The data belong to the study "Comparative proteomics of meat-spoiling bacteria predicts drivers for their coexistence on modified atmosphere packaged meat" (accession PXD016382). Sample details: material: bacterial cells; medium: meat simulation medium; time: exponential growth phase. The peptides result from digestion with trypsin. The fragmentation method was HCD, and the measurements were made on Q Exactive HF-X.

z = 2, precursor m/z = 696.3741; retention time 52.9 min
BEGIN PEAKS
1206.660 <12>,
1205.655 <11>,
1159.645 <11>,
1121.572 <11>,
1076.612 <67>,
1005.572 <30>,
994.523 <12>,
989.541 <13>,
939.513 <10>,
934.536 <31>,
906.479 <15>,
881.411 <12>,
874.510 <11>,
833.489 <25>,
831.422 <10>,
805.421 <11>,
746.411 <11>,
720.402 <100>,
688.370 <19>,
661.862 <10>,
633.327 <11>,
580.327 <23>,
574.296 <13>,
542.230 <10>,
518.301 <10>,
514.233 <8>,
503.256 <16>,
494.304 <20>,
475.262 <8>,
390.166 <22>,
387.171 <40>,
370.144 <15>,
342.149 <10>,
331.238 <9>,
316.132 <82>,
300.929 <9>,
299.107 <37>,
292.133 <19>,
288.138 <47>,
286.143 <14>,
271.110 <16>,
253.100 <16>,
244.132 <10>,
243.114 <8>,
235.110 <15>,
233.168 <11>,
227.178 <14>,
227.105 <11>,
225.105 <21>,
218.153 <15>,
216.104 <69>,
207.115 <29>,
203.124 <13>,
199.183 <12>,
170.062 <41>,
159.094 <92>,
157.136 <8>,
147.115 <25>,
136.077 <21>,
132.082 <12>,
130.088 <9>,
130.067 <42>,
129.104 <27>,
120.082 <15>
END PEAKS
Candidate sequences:
1) WEAATLPEYLAK [99%]
Molecular formula: C66H98N14O19 | Theoretical neutral mass: 1390.7133 Da | Mass error: +14.6 ppm | Explained intensity: 51% | Backbone bonds with an ion: 10 of 11 | Measured neutral mass: 1390.734 Da | Stretches of unproven order: P7-E8
Assignments:
147.115 y1 +K
218.153 y2 +A
331.238 y3 +L
494.304 y4 +Y
720.402 y6 +PE
833.489 y7 +L
934.536 y8 +T
1005.572 y9 +A
1076.612 y10 +A
1205.655 y11 +E
316.132 b2 +WE
387.171 b3 +A
129.104 y1-H2O
130.088 y1-NH3
288.138 a2
227.105 internal PE
244.132 internal AAT
503.256 internal LPEY
574.296 internal PEYLA
136.077 imm(Y)
159.094 imm(W)
1206.660 y11 13C